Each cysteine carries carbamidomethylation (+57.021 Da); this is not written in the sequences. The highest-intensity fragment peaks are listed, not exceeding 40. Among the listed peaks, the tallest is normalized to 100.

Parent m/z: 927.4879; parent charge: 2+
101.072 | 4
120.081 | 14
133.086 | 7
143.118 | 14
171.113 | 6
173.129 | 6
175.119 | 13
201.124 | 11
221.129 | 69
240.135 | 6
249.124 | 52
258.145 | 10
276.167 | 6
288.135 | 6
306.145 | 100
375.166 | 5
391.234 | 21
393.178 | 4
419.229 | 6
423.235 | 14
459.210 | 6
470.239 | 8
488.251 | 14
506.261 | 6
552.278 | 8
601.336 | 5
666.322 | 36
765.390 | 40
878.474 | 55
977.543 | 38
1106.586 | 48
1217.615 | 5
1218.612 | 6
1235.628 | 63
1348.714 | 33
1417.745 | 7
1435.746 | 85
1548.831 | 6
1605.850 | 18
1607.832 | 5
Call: TFGISLEEVLVNEFTR 0.99
Mods: none
Precursor error: +2.2 ppm
Matched intensity: 96%
Cleavages seen: 14 of 15
Protein: Rho GTPase-activating protein 36 (ARHGAP36, Q6ZRI8)
Organism: Homo sapiens
Precursor neutral mass: 1852.961 Da
Assignments:
ion	m/z
immonium F	120.081
GI-28 internal	143.118
GI internal	171.113
IS-28 internal	173.129
y1	175.119
IS internal	201.124
a2	221.129
GIS-18 internal	240.135
b2	249.124
GIS internal	258.145
y2	276.167
b3-18	288.135
b3	306.145
a4	391.234
b4	419.229
y3	423.235
SLEE internal	459.210
b5-18	488.251
b5	506.261
y4	552.278
b6-18	601.336
y5	666.322
y6	765.390
y7	878.474
y8	977.543
y9	1106.586
y10-18	1217.615
y10-17	1218.612
y10	1235.628
y11	1348.714
y12-18	1417.745
y12	1435.746
y13	1548.831
y14	1605.850

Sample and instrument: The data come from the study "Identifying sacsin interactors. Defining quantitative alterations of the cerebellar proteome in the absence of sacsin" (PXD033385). Organisms in this study: Homo sapiens and Mus musculus. Experimental condition: strain: SH-SY5Y; material: SH-SY5Y cells differentiated into neurons; genotype: wild type; treatment: anti-sacsin immunoprecipitation; extract: sacsin immunoprecipitation eluate; method: Q Exactive HF. The proteins had been digested by trypsin. Fragmented by HCD.